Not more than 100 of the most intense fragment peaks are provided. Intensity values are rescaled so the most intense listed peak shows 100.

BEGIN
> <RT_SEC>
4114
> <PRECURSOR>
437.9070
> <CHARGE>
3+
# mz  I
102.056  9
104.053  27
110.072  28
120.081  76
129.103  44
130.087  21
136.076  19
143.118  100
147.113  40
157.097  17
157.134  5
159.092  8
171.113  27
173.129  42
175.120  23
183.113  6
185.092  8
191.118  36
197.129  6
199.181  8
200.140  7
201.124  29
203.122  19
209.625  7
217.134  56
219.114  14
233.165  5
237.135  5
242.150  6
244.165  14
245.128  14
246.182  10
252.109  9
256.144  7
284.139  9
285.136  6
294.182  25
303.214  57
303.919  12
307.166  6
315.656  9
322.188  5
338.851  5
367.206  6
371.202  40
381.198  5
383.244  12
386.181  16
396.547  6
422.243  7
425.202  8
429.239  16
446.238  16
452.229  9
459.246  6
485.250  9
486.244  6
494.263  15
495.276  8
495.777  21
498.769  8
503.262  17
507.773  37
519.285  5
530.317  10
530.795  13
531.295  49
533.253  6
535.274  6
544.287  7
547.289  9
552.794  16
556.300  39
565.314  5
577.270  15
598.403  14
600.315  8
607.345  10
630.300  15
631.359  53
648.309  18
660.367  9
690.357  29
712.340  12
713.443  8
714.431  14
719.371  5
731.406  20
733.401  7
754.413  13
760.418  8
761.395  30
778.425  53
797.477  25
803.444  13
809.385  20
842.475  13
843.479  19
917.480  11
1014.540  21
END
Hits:
1) ISPPWALEDKR [very high]
Elemental formula: C60H94N16O17; Calculated mass: 1310.6983 Da; Backbone bonds with an ion: 9 of 10; Measured neutral mass: 1310.699 Da; Order not fixed by the main ion series: I1-S2
Assigned peaks:
102.056 → E immonium
159.092 → W immonium
173.129 → a2
175.120 → y1
183.113 → b2-H2O
201.124 → b2
209.625 → y3²⁺
303.214 → y2
338.851 → y8³⁺
371.202 → y9³⁺
459.246 → y7²⁺
498.769 → y8-H2O²⁺
507.773 → y8²⁺
547.289 → y4
556.300 → y9²⁺
660.367 → y5
731.406 → y6
917.480 → y7
1014.540 → y8

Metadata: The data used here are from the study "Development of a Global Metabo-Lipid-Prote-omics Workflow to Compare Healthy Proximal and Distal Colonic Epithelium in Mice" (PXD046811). Material from Mus musculus was analysed. Sample details: genotype: wild type; health: healthy. The protease here was trypsin. MS2 spectra: HCD, acquired on Q Exactive HF-X.